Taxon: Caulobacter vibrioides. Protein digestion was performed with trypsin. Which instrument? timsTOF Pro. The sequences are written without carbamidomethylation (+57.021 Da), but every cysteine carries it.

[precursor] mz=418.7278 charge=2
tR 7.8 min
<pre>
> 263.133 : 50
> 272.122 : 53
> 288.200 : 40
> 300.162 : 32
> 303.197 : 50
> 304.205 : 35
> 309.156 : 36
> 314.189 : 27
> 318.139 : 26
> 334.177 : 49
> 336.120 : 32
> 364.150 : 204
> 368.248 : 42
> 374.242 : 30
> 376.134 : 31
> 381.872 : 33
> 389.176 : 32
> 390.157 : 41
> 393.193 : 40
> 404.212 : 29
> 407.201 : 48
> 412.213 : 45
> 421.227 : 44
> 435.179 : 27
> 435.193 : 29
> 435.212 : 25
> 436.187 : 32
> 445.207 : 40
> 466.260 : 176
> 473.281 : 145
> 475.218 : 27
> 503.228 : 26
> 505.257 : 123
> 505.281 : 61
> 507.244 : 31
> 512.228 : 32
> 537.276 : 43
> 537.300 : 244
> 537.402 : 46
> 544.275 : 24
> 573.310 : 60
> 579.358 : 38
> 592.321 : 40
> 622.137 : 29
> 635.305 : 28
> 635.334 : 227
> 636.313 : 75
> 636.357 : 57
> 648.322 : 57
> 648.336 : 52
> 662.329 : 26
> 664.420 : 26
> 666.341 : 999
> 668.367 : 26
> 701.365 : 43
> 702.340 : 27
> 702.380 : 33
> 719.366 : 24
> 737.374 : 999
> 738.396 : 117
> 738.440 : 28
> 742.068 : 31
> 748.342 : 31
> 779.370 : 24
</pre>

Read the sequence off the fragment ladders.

At charge 2+, a precursor m/z of 418.7278 gives a neutral mass of 835.441 Da.

With water plus a proton (19.018) as the starting point, the y ladder from the C-terminus reads:
y? 303.197: +284.179 = a gap consistent with K + R, or Q + R
y? 466.260: +163.063 = Y
y? 537.300: +71.040 = A
y? 666.341: +129.041 = E
y? 737.374: +71.033 = A
MH+ minus the last y ion: 99.07 = V

What the steps support is VAEAY{284.179}; they leave the rest open.

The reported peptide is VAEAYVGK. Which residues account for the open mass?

VGK weighs 284.185, for the gap of 284.179.
The peptide's calculated mass is 835.444 Da.

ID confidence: near certain
Fragment ions: y6 (666.341) | y7 (737.374) | y5 (537.300) | y4 (466.260) | int AEA (272.122) | y6-18 (648.336) | y3 (303.197) | int YV (263.133) | int AEAY (435.179) | y7-18 (719.366)